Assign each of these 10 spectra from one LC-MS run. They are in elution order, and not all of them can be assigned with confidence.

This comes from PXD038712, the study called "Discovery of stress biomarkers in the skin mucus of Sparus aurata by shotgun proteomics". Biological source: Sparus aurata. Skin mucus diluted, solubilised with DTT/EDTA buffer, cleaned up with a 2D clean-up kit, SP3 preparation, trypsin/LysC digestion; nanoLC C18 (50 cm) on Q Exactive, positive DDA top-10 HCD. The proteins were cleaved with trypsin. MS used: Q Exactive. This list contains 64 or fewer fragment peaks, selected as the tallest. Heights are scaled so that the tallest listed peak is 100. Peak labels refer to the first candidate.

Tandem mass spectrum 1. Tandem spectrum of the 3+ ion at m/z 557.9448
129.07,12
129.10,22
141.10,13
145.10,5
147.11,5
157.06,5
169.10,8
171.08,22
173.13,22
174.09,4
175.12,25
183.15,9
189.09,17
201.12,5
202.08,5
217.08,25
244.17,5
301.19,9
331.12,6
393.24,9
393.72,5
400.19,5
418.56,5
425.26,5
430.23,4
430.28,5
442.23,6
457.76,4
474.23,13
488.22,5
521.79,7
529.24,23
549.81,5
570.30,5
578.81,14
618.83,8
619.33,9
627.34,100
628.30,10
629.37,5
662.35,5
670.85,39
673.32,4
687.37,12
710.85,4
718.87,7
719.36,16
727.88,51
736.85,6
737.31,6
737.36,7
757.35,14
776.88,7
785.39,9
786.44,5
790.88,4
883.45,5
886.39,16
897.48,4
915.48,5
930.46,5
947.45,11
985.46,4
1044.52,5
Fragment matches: 175.12 = y1, 430.28 = y4, 629.37 = y6, 393.24 = y7^2, 457.76 = y8^2, 521.79 = y9^2, 578.81 = y10^2, 627.34 = y11^2, 670.85 = y12^2, 727.88 = y13^2, 785.39 = y14^2, 217.08 = b2, 331.12 = b3, 897.48 = y8-17, 570.30 = y10-17^2, 618.83 = y11-17^2, 662.35 = y12-17^2, 718.87 = y13-18^2, 719.36 = y13-17^2, 776.88 = y14-17^2, 189.09 = a2, 174.09 = int NS-28, 202.08 = int NS, 619.33 = y11-17^2 isotope
Candidate: TDNSPNQERAQAALR picked at isotope +1 99%
Backbone bonds with an ion: 11 of 14

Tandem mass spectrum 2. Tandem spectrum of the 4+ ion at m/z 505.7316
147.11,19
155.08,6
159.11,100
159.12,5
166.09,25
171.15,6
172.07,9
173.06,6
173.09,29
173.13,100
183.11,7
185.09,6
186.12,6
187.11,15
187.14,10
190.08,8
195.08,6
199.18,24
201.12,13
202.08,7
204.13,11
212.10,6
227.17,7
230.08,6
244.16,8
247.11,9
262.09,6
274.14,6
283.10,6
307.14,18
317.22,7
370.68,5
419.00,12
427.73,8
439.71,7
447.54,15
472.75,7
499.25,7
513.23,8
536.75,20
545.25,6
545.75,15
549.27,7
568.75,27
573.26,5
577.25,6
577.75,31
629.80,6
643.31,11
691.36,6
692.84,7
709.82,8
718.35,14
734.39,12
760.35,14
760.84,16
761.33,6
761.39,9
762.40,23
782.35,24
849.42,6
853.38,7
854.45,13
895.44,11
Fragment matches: 147.11 = y1, 307.14 = y2, 549.27 = y4, 734.39 = y6, 573.26 = y9^2, 629.80 = y10^2, 709.82 = y11^2, 760.35 = y12^2, 201.12 = b2, 183.11 = b2-18, 173.13 = a2, 760.84 = y12^2 isotope
Candidate: TVN(+0.98)GQTC(+57.02)IC(+57.02)HNGKLEC(+57.02)K 75%; alternatively TVNGQ(+0.98)TC(+57.02)IC(+57.02)HNGKLEC(+57.02)K 15%

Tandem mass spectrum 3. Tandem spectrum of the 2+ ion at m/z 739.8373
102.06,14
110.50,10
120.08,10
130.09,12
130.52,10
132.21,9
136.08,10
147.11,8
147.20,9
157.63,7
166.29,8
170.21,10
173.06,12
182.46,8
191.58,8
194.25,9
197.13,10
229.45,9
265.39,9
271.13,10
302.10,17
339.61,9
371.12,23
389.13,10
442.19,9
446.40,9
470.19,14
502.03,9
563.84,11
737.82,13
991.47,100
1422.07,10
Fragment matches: 147.11 = y1, 991.47 = y8, 173.06 = b2, 302.10 = b3, 389.13 = b4, 130.09 = y1-17, 371.12 = b4-18, 470.19 = b5-18, 197.13 = int VP, 102.06 = Imm-E, 120.08 = Imm-F
Candidate: N(+0.98)GESVPVEEQFDK 90%
Backbone bonds with an ion: 5 of 12

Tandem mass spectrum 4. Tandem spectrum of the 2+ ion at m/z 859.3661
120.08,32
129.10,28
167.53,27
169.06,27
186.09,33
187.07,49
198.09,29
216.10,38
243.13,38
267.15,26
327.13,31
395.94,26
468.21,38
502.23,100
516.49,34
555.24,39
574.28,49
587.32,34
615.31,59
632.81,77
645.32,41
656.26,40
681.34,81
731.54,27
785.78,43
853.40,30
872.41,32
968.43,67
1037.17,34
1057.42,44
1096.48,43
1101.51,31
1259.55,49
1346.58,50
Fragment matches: 468.21 = y5, 555.24 = y6, 853.40 = y9, 968.43 = y10, 1096.48 = y11, 1259.55 = y12, 1346.58 = y13, 187.07 = b2, 169.06 = b2-18, 216.10 = a3
Candidate: EGGQSYQDAVQSGALEG and a sodium ion in place of a proton (+21.982 Da), position not fixed by the fragments 90%

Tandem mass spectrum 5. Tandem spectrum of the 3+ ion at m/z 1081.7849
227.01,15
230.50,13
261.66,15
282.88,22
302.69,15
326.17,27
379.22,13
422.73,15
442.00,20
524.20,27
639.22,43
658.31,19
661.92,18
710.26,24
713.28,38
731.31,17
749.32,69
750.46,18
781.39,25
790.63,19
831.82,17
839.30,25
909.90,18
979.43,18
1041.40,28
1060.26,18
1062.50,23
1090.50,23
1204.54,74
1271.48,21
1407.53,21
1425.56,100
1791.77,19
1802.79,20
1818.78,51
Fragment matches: 524.20 = y4, 639.22 = y5, 710.26 = y6, 839.30 = y7, 1041.40 = y9, 1271.48 = y11, 1425.56 = y13, 713.28 = y13^2, 749.32 = b6, 1090.50 = b9, 1204.54 = b10, 1818.78 = b15, 909.90 = b15^2, 1407.53 = y13-18, 731.31 = b6-18, 1062.50 = a9, 326.17 = int PLD
Candidate: ETRTTC(+57.02)PPFNPLDC(+57.02)EPGTETTEAN(+0.98)GC(+57.02)C(+57.02)K 90%
Backbone bonds with an ion: 10 of 27

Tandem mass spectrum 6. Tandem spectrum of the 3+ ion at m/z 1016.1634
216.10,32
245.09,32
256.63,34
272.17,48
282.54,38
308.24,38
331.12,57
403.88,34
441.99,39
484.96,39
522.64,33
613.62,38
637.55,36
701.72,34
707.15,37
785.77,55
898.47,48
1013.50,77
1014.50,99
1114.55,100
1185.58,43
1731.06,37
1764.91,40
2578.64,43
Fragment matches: 272.17 = y2, 898.47 = y9, 1013.50 = y10, 1114.55 = y11, 1185.58 = y12, 216.10 = b2, 331.12 = b3, 1014.50 = y10 isotope
Candidate: SQDVSVAARPSPSSYLSEATN(+0.98)GSSPVAQPR 60%

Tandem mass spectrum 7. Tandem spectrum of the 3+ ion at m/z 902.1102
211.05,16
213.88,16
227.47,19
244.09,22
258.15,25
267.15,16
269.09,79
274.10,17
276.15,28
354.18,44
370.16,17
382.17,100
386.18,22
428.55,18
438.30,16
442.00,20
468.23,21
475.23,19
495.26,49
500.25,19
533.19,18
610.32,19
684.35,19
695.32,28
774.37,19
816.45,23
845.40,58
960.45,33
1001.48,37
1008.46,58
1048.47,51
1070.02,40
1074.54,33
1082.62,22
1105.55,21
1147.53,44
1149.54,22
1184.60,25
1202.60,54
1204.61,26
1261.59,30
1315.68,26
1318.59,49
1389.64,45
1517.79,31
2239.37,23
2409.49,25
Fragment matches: 276.15 = y2, 816.45 = y7, 1074.54 = y9, 1202.60 = y10, 1315.68 = y11, 1001.48 = y17^2, 1070.02 = y18^2, 1105.55 = y19^2, 269.09 = b3, 382.17 = b4, 495.26 = b5, 1048.47 = b10, 1147.53 = b11, 1261.59 = b12, 1389.64 = b13, 695.32 = b13^2, 258.15 = y2-18, 1184.60 = y10-18, 354.18 = a4
Candidate: N(-17.03)NGLLAHESEVNQLQEEGDRLVEK 35%; alternatively NN(-17.03)GLLAHESEVNQLQEEGDRLVEK 35%

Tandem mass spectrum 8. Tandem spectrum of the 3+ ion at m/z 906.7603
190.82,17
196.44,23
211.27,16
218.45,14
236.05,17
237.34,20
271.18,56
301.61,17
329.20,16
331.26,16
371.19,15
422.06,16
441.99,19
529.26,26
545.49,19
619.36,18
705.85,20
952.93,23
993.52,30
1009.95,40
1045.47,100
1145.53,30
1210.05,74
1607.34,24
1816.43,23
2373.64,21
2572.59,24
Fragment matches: 329.20 = y3, 993.52 = y9, 705.85 = y12^2, 952.93 = y16^2, 1009.95 = y17^2, 1045.47 = y18^2, 1145.53 = y20^2, 1210.05 = y21^2, 529.26 = b6
Candidate: AGGIETVANEYSDRC(+57.02)TPSFVSFGPR picked at isotope +1 90%
Backbone bonds with an ion: 9 of 24

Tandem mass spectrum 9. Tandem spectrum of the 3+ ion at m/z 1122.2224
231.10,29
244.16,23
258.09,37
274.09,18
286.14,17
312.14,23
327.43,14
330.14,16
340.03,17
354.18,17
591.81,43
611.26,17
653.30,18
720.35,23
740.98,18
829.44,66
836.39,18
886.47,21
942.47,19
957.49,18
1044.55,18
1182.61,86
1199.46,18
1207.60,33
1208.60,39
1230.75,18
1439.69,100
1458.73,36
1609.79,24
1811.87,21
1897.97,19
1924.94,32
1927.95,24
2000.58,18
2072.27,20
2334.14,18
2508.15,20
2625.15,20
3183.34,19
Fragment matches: 829.44 = y7, 957.49 = y8, 1182.61 = y10, 591.81 = y10^2, 1439.69 = y12, 720.35 = y12^2, 1609.79 = y14, 1044.55 = b9, 1207.60 = b10, 1811.87 = b16, 1924.94 = b17, 1208.60 = y21-17^2, 231.10 = int ET, 258.09 = int PC(+57.02), 354.18 = int PQQ, 611.26 = int PC(+57.02)PQQ
Candidate: FLEDVRNGIYPMTAFGLPC(+57.02)PQQPQQETVK picked at isotope +1 90%
Backbone bonds with an ion: 8 of 28

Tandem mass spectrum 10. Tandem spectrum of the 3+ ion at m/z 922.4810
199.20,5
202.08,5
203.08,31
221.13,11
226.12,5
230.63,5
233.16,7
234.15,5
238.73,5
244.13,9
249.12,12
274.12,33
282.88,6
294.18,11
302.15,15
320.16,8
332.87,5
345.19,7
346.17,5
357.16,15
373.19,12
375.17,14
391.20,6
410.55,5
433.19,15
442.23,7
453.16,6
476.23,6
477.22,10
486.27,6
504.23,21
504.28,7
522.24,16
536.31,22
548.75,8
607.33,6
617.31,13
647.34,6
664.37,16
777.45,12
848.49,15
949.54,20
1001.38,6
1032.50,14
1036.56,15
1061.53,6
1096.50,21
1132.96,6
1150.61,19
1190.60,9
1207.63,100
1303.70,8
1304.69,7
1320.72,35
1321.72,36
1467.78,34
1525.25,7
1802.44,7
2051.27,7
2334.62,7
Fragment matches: 234.15 = y2, 647.34 = y5, 1036.56 = y8, 274.12 = b2, 373.19 = b3, 504.23 = b4, 1207.63 = b18-18^2, 345.19 = a3, 476.23 = a4
Candidate: C(+57.02)LVMWRRPEEWGKLIYQWVSK picked at isotope +1 65%